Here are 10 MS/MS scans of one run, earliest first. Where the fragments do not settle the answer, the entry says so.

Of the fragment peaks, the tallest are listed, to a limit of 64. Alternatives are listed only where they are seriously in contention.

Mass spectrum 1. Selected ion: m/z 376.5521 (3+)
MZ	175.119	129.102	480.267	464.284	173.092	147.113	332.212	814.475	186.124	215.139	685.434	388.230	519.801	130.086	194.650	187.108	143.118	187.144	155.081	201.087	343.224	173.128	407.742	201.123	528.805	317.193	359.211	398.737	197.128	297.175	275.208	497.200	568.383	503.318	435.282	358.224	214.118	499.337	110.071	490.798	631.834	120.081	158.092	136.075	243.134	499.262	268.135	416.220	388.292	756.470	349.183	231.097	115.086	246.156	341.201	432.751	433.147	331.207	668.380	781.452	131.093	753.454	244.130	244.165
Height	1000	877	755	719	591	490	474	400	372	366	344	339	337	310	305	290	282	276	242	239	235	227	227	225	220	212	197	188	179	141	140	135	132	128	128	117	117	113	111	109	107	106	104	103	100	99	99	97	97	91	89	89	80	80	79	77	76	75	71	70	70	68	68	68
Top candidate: AEIEK(cm)RPVK
Certainty: 75%
Other candidates: something else 25%
Annotation: {"129.10": "y1-H2O", "464.28": "y7++", "173.09": "a2", "147.11": "y1", "814.48": "y6", "685.43": "y5", "519.80": "y8-H2O++", "130.09": "y1-NH3", "201.09": "b2", "343.22": "y5++", "407.74": "y6++", "528.81": "y8++", "398.74": "y6-H2O++", "499.34": "y4"}

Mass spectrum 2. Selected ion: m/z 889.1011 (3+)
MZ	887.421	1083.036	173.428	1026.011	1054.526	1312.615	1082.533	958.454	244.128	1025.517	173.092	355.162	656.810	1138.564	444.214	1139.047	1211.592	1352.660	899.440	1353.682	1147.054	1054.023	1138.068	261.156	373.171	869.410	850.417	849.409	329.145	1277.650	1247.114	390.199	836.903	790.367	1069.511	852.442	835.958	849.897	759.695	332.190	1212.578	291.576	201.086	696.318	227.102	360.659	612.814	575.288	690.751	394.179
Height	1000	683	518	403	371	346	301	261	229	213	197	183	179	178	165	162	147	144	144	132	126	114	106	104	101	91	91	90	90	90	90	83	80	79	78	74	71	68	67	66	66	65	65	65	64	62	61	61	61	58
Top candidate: TAAEQGGPGVVKEQPEQAPSQDQAGGK via the M+1 peak
Certainty: 98%
Annotation: {"887.42": "y9", "1083.04": "y22++ 13C", "1026.01": "y20++ 13C", "1054.53": "y21++ 13C", "1312.62": "y13", "1082.53": "y22++", "958.45": "y10", "244.13": "b3", "1025.52": "y20++", "173.09": "b2", "355.16": "b4-H2O", "656.81": "y13++", "444.21": "y9++", "1054.02": "y21++", "261.16": "y3", "373.17": "b4", "869.41": "y9-H2O", "849.41": "y16++", "329.15": "int(AEQ)", "790.37": "y8", "332.19": "y4", "201.09": "int(AE)", "227.10": "int(PE)", "612.81": "b13++"}

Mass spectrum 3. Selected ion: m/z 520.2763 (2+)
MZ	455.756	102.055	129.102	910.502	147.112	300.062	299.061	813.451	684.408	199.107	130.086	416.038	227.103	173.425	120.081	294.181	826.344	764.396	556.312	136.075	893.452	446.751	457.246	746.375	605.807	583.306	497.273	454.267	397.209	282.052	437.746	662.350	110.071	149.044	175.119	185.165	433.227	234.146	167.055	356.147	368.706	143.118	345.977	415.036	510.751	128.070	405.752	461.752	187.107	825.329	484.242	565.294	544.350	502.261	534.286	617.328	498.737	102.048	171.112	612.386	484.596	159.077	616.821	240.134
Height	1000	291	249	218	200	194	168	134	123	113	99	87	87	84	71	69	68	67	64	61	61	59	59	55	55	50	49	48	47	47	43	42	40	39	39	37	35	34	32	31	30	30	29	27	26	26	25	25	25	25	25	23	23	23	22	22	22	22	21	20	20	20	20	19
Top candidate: unidentified

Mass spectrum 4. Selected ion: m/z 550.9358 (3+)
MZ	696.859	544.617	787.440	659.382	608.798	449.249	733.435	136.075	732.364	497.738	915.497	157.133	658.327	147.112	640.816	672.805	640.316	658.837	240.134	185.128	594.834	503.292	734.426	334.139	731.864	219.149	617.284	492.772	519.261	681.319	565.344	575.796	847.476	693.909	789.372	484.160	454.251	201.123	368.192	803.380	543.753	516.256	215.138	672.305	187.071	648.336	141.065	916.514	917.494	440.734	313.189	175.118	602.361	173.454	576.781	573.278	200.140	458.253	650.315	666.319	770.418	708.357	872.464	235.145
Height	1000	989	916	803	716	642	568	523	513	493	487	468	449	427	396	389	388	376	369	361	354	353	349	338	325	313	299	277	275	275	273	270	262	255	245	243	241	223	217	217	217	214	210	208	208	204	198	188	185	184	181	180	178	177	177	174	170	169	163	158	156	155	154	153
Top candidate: ADFVAC[+58.0055]HNPAYVRK via the M+2 peak
Certainty: 90%
Annotation: {"608.80": "y10++", "733.44": "y6", "136.08": "immonium Y", "732.36": "y12++ 13C", "658.33": "y11++", "147.11": "y1", "334.14": "b3", "731.86": "y12++", "492.77": "y8++", "565.34": "y4", "847.48": "y7", "789.37": "y13++", "484.16": "int(AC[+58.0055]HN)", "187.07": "b2", "573.28": "y9++"}

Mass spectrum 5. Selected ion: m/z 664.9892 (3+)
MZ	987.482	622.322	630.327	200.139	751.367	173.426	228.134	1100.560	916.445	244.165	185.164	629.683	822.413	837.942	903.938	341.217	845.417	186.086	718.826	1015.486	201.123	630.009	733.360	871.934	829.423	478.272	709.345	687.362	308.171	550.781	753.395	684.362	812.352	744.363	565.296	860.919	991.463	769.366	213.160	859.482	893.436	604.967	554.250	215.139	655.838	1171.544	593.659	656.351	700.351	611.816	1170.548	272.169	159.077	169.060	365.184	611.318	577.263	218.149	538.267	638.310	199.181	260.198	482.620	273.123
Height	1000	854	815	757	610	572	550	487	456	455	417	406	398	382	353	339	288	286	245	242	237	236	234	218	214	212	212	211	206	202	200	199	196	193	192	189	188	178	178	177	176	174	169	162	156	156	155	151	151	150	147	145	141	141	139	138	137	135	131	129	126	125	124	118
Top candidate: ANSAIVHAGYDAAEGSLM(ox)AK via the M+1 peak
Certainty: 99%
Annotation: {"622.32": "y6", "200.14": "y2-H2O", "751.37": "y7", "822.41": "y8", "903.94": "y18++", "186.09": "b2", "718.83": "y14++", "201.12": "y2-NH3", "733.36": "y7-H2O", "871.93": "y18-CH4SO++", "478.27": "y4", "687.36": "y7-CH4SO", "308.17": "int(VHA)", "565.30": "y5", "893.44": "y9", "1171.54": "y11", "1170.55": "b12", "169.06": "b2-NH3", "365.18": "y3", "577.26": "b12-NH3++", "218.15": "y2", "273.12": "b3"}

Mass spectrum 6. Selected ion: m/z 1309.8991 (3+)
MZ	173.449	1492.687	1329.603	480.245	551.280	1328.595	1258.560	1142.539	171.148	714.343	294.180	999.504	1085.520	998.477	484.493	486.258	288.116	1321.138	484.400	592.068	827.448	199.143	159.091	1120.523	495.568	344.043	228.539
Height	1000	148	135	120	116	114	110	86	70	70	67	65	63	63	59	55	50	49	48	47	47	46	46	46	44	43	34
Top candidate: VVSAEYLNEDKYNDDEDSWYYADGSGNLYAGEFK via the M+1 peak
Certainty: 90%
Annotation: {"1329.60": "y13 13C", "480.25": "y4", "551.28": "y5", "1328.60": "y13", "1142.54": "y11", "171.15": "a2", "714.34": "y6", "294.18": "y2", "1085.52": "y10", "998.48": "y9", "486.26": "b5", "288.12": "int(SAE)", "199.14": "b2", "159.09": "immonium W"}

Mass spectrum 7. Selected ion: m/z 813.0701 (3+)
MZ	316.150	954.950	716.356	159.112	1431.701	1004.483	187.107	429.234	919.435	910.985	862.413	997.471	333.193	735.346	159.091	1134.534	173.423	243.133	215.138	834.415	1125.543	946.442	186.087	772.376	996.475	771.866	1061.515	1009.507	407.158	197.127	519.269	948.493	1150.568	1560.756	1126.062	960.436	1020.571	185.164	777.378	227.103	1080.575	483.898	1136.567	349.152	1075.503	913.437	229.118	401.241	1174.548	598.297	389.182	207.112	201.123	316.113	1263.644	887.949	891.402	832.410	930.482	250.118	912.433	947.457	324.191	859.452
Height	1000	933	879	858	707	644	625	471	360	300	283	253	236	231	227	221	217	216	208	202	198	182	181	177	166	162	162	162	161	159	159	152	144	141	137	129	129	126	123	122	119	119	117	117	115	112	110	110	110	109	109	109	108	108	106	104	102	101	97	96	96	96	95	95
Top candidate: SVEIVANYEPSLHYVSEWWK via the M+1 peak
Certainty: 99%
Annotation: {"316.15": "b3", "954.95": "y15++", "716.36": "y11++", "159.11": "a2", "1431.70": "y11", "1004.48": "y16++", "187.11": "b2", "429.23": "b4", "919.44": "y14++", "862.41": "y13++", "997.47": "y7", "333.19": "y2", "735.35": "y5", "159.09": "immonium W", "1134.53": "y8", "243.13": "int(EI)", "215.14": "int(EI-CO)", "834.42": "y6", "1125.54": "y18++", "946.44": "y15-NH3++", "186.09": "int(AN)", "772.38": "y12-NH3++", "771.87": "y12-H2O++", "407.16": "int(NYE)", "519.27": "y3", "1560.76": "y12", "227.10": "int(EP)", "349.15": "int(ANY)", "229.12": "int(VE)", "401.24": "a4", "598.30": "int(PSLHY)", "201.12": "int(SL)"}

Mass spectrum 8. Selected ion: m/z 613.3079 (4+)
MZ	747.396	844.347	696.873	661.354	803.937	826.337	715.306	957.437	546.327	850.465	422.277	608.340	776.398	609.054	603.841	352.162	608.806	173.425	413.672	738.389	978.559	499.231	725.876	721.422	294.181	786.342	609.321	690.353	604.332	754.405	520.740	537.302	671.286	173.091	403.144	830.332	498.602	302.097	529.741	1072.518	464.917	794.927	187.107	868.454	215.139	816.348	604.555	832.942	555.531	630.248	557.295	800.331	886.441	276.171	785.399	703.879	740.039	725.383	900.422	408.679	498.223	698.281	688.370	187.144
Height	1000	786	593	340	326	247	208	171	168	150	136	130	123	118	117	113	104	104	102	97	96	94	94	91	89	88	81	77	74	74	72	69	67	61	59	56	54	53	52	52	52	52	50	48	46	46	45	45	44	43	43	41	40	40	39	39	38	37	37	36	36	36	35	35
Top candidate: no confident match

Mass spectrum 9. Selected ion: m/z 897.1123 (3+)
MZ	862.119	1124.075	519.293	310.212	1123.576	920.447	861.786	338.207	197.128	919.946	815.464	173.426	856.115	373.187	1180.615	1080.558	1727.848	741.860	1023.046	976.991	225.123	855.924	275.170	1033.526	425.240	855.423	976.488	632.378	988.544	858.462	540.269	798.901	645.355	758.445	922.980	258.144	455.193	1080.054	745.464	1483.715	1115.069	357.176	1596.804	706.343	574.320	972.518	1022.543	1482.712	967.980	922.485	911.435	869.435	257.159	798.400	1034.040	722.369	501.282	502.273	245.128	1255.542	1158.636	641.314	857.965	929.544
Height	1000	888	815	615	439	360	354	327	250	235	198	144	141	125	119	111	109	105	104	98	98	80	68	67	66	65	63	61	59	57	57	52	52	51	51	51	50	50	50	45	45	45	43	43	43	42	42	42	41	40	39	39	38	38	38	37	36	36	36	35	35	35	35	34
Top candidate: YYQPQEGTTDAYLETIGLAIEGGAK via the M+1 peak
Certainty: 70%
Other candidates: something else 30%
Annotation: {"815.46": "y9", "275.17": "y3", "645.36": "y7", "758.45": "y8", "258.14": "y3-NH3", "455.19": "b3", "574.32": "y6", "257.16": "y3-H2O", "1158.64": "y12"}

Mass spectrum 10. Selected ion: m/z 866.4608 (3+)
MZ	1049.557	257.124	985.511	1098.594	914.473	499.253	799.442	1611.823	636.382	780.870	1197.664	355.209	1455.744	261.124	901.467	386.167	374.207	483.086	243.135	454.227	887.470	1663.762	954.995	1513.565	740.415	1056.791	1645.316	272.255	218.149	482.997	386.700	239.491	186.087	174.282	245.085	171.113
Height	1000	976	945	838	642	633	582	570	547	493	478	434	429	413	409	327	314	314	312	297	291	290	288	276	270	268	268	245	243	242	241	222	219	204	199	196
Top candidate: AGQIEPYILGVEEVLADYPAIHAK via the M+1 peak
Certainty: 98%
Annotation: {"1049.56": "y19++", "257.12": "b3", "985.51": "y9", "1098.59": "y10", "914.47": "y8", "499.25": "b5", "799.44": "y7", "1611.82": "y15", "636.38": "y6", "1197.66": "y11", "355.21": "y3", "1455.74": "y13", "261.12": "int(PY)", "374.21": "int(PYI)", "243.14": "int(IE)", "218.15": "y2", "186.09": "int(GQ)", "171.11": "int(LG)"}

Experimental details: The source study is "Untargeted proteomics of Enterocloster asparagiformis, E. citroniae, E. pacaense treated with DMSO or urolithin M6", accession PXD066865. Recorded for this sample: material: cell lysate; treatment: vehicle (DMSO); time: 4 h. Peptides were produced with trypsin as the protease. The data come from Orbitrap Fusion.